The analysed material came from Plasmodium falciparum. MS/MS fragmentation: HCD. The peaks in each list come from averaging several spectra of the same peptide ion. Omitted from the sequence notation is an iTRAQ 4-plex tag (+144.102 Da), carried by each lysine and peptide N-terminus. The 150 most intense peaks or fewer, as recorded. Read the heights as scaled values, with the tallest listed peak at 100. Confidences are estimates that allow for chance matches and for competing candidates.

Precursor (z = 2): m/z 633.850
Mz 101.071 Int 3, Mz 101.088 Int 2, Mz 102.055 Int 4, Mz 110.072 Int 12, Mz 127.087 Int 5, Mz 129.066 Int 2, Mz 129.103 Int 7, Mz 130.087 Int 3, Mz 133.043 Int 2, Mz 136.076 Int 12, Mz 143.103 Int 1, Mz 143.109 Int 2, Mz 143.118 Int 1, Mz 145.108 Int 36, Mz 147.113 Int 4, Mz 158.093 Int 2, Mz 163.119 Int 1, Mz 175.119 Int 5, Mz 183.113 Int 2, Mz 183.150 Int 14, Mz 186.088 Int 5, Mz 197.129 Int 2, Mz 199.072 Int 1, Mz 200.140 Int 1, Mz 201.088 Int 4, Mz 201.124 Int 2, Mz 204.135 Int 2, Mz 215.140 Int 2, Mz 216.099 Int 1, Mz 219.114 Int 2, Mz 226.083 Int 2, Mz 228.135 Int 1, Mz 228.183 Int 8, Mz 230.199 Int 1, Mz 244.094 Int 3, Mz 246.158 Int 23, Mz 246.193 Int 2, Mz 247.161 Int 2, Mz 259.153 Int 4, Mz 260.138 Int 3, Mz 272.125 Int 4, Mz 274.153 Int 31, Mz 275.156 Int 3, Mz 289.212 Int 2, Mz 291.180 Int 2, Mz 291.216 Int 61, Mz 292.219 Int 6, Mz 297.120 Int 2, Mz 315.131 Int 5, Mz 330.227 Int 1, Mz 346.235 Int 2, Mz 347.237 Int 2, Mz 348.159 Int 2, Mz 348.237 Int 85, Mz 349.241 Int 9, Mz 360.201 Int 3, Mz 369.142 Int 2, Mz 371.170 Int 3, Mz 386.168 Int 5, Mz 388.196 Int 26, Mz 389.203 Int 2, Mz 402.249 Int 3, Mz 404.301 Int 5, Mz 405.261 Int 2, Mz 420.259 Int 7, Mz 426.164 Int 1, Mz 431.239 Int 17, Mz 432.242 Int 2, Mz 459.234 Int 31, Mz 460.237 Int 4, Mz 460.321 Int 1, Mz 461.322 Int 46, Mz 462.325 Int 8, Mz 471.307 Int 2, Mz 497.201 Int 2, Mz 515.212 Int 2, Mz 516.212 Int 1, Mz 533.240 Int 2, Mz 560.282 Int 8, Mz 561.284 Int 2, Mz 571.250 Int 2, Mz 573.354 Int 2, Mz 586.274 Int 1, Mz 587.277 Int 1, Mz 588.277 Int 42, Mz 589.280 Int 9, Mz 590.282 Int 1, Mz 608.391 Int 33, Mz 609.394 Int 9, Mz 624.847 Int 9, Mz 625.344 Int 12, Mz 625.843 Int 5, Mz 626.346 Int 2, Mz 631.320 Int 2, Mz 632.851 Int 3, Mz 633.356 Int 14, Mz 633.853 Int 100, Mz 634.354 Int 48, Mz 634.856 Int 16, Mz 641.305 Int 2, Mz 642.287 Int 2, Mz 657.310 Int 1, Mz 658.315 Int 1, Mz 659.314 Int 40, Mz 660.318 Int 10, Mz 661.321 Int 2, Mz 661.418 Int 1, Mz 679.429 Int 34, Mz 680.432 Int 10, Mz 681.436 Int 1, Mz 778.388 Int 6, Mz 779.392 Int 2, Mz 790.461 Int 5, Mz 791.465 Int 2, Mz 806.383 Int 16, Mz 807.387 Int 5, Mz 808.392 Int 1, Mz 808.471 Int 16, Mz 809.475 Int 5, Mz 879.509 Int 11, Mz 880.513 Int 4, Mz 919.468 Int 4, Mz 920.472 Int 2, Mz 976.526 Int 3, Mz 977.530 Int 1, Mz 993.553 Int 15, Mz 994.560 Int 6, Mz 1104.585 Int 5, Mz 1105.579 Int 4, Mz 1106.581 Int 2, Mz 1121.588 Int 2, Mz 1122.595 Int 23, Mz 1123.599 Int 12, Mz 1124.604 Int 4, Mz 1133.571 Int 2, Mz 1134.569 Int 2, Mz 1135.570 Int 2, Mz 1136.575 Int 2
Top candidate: ENAEAFLGK (high)
Mods: only the fixed ones
Theoretical neutral mass: 1265.6859 Da
Share of listed intensity explained: 80%
Cleavages seen: 8 of 8
Peak assignments: 102.06 is E immonium, 145.11 is intact tag, 158.09 is internal-NA-CO, 186.09 is internal-NA, 201.09 is internal-AE, 219.11 is internal-AF, 246.16 is a1, 247.16 is a1 isotope, 272.13 is internal-AEA, 274.15 is b1, 275.16 is b1 isotope, 291.22 is y1, 292.22 is y1 isotope, 297.12 is internal-NAE-H2O, 315.13 is internal-NAE, 330.23 is y2-H2O, 348.16 is internal-EAF, 348.24 is y2, 349.24 is y2 isotope, 360.20 is a2, 371.17 is b2-NH3, 386.17 is internal-NAEA, 388.20 is b2, 389.20 is b2 isotope, 431.24 is a3, 432.24 is a3 isotope, 459.23 is b3, 460.24 is b3 isotope, 461.32 is y3, 462.33 is y3 isotope, 560.28 is a4, 561.28 is a4 isotope, 571.25 is b4-NH3, 588.28 is b4, 589.28 is b4 isotope, 590.28 is b4 2nd isotope, 608.39 is y4, 609.39 is y4 isotope, 624.85 is prec-H2O 2+, 625.34 is prec-NH3 2+, 625.84 is prec-NH3 2+ isotope, 626.35 is prec-NH3 2+ 2nd isotope, 631.32 is a5, 633.85 is prec 2+, 634.35 is prec 2+ isotope, 634.86 is prec 2+ 2nd isotope, 641.31 is b5-H2O, 642.29 is b5-NH3, 659.31 is b5, 660.32 is b5 isotope, 661.32 is b5 2nd isotope, 679.43 is y5, 680.43 is y5 isotope, 681.44 is y5 2nd isotope, 778.39 is a6, 779.39 is a6 isotope, 790.46 is y6-H2O, 791.47 is y6-H2O isotope, 806.38 is b6, 807.39 is b6 isotope, 808.39 is b6 2nd isotope, 808.47 is y6, 809.48 is y6 isotope, 879.51 is y7, 880.51 is y7 isotope, 919.47 is b7, 920.47 is b7 isotope, 976.53 is y8-NH3, 977.53 is y8-NH3 isotope, 993.55 is y8, 994.56 is y8 isotope